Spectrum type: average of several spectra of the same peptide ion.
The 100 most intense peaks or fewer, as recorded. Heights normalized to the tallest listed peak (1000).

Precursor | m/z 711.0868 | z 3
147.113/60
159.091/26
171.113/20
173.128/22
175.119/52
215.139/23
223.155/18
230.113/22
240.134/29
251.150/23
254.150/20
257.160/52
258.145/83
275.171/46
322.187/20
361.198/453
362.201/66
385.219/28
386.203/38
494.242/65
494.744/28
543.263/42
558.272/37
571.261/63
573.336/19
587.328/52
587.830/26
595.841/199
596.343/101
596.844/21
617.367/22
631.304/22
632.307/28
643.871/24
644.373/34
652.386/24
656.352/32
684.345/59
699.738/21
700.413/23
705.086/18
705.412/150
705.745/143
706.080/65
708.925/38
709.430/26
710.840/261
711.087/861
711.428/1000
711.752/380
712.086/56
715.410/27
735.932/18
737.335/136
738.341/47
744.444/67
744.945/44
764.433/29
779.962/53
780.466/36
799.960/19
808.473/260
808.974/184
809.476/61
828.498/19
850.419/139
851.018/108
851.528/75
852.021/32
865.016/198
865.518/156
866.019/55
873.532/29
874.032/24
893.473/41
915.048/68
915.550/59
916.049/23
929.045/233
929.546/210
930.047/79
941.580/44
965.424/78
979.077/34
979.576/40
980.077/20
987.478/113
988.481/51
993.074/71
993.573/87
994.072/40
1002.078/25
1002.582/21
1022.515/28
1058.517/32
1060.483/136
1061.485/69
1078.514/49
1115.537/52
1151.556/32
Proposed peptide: IANRIHRLTDILAAGLQQK (99%)
Modified residues: none
Theoretical neutral mass: 2130.2386 Da
Protein match: Glycine dehydrogenase (decarboxylating) (gcvP, P33195)
Protein's organism: Escherichia coli
Stretches of unproven order: I1-H6, R7-D10
Fragment assignments:
ion	m/z
y1	147.113
y2	275.171
y5	573.336
y6	644.373
y7	715.410
y8	828.498
y9	941.580
b6	705.412
b10++	595.841
b11++	652.386
b12++	708.925
b13++	744.444
b14++	779.962
b15++	808.473
b16++	865.016
b17++	929.045
b18++	993.074
y2-H2O	257.160
y2-NH3	258.145
y3-H2O	385.219
y3-NH3	386.203
b10-NH3++	587.328
b11-NH3++	643.871
b12-NH3++	700.413
b13-NH3++	735.932
b15-NH3++	799.960
precursor-H2O+++	705.086
precursor+++	711.087
int GL	171.113
int LT	215.139
int IH-CO	223.155
int IH	251.150
b10-NH3++ iso1	587.830
b10++ iso1	596.343
b10++ iso2	596.844
b12++ iso1	709.430
precursor+++ iso1	711.428
precursor+++ iso2	711.752
precursor+++ iso3	712.086
b13++ iso1	744.945
b14++ iso1	780.466
b15++ iso1	808.974
b15++ iso2	809.476
b16++ iso1	865.518
b16++ iso2	866.019
b17++ iso1	929.546
b17++ iso2	930.047
b18++ iso1	993.573
b18++ iso2	994.072

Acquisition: This one is from Escherichia coli. Fragmentation | HCD.